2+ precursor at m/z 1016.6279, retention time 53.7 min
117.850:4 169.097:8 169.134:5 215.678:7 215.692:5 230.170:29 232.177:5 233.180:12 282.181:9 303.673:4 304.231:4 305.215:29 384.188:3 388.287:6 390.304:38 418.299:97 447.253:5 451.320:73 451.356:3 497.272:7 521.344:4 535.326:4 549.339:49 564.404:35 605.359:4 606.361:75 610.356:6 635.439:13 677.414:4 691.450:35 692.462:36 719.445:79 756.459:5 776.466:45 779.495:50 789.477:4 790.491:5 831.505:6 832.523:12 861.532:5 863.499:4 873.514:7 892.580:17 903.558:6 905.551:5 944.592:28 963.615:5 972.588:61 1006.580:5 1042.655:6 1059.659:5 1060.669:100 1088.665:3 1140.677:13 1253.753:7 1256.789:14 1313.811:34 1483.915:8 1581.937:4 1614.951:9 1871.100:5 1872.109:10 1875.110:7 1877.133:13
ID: [TMTpro]-IMGIGPVPAISGALK[TMTpro]
Certainty: 99%
Other possibilities: -
Mods: a TMTpro tag on the N-terminus and a TMTpro tag on K15
Molecular formula: C81[13C]14H164N18[15N]4O23S
Calculated mass: 2031.2411 Da
Mass error: +0.0 ppm
Matched intensity: 83%
Bonds covered: 14 of 14
Precursor neutral mass: 2031.241 Da
Ions assigned: y1 451.320 | y2 564.404 | y3 635.439 | y4 692.462 | y5 779.495 | y6 892.580 | y7 963.615 | y8 1060.669 | y10 1256.789 | y11 1313.811 | y13 1483.915 | y14 1614.951 | b1 418.299 | b2 549.339 | b3 606.361 | b4 719.445 | b5 776.466 | b6 873.514 | b7 972.588 | b9 1140.677 | b10 1253.753 | b14 1581.937 | y8-H2O 1042.655 | a1 390.304 | a2 521.344 | a4 691.450 | a7 944.592 | int. PA 169.097 | int. PAI 282.181 | int. PAISGA 497.272 | tag ion 305.215

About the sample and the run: The sample material stems from Homo sapiens. Sample conditions: material: cells; health: childhood B cell precursor acute lymphoblastic leukemia; extract: soluble protein after heat treatment; fraction: 56. Proteolysis was carried out with trypsin. Instrument: Q Exactive HF; fragmentation: HCD.